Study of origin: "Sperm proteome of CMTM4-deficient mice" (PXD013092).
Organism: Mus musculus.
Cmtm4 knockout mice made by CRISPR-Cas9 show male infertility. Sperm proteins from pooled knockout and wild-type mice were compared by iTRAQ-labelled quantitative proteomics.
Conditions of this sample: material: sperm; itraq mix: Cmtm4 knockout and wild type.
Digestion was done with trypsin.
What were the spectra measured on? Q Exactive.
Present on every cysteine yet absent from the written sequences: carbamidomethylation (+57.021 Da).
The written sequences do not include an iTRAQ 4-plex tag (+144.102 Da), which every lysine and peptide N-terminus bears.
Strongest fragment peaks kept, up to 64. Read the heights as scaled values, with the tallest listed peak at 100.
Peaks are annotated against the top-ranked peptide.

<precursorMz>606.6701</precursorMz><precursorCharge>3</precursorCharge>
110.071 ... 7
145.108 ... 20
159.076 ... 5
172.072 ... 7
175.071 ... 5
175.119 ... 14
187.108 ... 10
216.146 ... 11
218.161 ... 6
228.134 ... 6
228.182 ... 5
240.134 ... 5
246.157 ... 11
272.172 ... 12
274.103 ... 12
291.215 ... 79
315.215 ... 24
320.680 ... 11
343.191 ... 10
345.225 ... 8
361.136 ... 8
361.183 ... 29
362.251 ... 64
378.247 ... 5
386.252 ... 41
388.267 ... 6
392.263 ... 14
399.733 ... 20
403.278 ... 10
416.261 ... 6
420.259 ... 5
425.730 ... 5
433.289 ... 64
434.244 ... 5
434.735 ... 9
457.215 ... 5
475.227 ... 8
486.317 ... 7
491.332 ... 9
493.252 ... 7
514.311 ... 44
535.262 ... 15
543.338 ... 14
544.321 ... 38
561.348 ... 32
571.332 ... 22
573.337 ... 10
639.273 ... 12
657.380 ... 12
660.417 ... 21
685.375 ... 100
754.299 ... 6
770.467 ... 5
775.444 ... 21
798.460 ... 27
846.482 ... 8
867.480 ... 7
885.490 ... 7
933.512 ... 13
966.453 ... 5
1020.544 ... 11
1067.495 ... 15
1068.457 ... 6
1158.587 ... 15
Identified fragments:
m/z 291.215: y1
m/z 362.251: y2
m/z 433.289: y3
m/z 561.348: y4
m/z 660.417: y5
m/z 775.444: y6
m/z 846.482: y7
m/z 933.512: y8
m/z 1020.544: y9
m/z 216.146: b1
m/z 315.215: b2
m/z 386.252: b3
m/z 514.311: b4
m/z 571.332: b5
m/z 685.375: b6
m/z 798.460: b7
m/z 885.490: b8
m/z 1158.587: b11
m/z 345.225: y2-NH3
m/z 416.261: y3-NH3
m/z 543.338: y4-H2O
m/z 544.321: y4-NH3
m/z 867.480: b8-H2O
m/z 486.317: a4
m/z 657.380: a6
m/z 770.467: a7
m/z 159.076: int(SA)
m/z 172.072: int(GN)
m/z 175.071: int(SS)
m/z 228.134: int(NL)
m/z 274.103: int(SAD)
m/z 361.136: int(SSAD)
m/z 145.108: intact tag
Match: AVAQGNLSSADVQAAK (99%)
Modifications: only the fixed ones | Chemical formula: C71[13C]6H132N22[15N]2O26 | Theoretical neutral mass: 1816.9887 Da | Bonds covered: 15 of 15 | Protein's organism: Mus musculus | Neutral mass: 1816.988 Da | Residues the ladder does not order: none